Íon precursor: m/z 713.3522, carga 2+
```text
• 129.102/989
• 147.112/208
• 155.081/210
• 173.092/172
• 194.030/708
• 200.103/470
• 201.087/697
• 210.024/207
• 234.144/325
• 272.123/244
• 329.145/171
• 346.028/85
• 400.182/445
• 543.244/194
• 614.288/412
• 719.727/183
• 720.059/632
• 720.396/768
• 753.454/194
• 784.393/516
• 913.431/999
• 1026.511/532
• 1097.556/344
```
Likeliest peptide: GAAEAIEAVAHGDSK (99%)
Modifications: none
Formula: C59H96N18O23
Calculated mass: 1424.6896 Da
Matched intensity: 69%
Backbone bonds with an ion: 9 of 14
Organism: Pseudomonas putida
Precursor neutral mass: 1424.690 Da
Marked peaks: 129.102 [y1-H2O], 147.112 [y1], 173.092 [internal AE-CO], 200.103 [b3], 201.087 [internal AE], 234.144 [y2], 272.123 [internal AAE], 329.145 [b4], 400.182 [b5], 543.244 [y5], 614.288 [y6], 784.393 [y8], 913.431 [y9], 1026.511 [y10], 1097.556 [y11]

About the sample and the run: Species: Pseudomonas putida KT2440. The sample: strain: PaW85 (KT2440 isogenic); material: whole cells; genotype: wild type; medium: M9 glucose + casamino acids; time: mid-log phase. Digest: trypsin. Mass spectrometer: LTQ Orbitrap XL.